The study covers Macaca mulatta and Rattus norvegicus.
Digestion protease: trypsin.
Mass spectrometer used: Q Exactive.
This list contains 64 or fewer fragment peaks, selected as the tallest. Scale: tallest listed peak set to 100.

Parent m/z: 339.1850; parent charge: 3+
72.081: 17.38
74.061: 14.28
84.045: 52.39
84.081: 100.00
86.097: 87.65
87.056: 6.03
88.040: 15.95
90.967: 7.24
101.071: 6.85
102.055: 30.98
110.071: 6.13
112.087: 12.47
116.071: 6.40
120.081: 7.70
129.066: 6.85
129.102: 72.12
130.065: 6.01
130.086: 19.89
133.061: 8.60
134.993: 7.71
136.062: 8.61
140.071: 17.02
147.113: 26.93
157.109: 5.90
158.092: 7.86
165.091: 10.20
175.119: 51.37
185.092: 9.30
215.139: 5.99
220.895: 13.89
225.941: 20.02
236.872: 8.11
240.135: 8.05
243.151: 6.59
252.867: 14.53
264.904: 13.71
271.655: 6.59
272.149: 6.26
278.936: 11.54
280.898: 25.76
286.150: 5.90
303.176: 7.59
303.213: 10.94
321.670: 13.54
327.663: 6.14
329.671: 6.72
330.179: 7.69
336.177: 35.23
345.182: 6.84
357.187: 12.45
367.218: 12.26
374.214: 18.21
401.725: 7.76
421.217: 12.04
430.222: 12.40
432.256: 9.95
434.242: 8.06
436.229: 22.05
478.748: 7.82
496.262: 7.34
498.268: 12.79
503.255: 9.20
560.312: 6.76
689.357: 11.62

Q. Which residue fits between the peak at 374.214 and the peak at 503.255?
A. The observed gap, 129.041, agrees with the residue mass of glutamate (E), 129.043.

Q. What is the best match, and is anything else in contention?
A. RRAEEAQR, 99%

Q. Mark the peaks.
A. imm. E-H2O = 84.045; imm. Q = 101.071; imm. E = 102.055; imm. R-NH3 = 112.087; b2 2+ = 157.109; y1-NH3 = 158.092; y1 = 175.119; y2-NH3 = 286.150; y2 = 303.176; b5 2+ = 321.670; b6 2+ = 357.187; b3-NH3 = 367.218; y3 = 374.214; b7 2+ = 421.217; y7 2+ = 430.222; b4-NH3 = 496.262; y4 = 503.255

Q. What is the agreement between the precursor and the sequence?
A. Theoretical m/z = 339.1846, thus error = +1.3 ppm.

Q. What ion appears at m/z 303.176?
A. The ion y2 gives the peak at m/z 303.176; it corresponds to the last 2 residues (QR), charge 1+.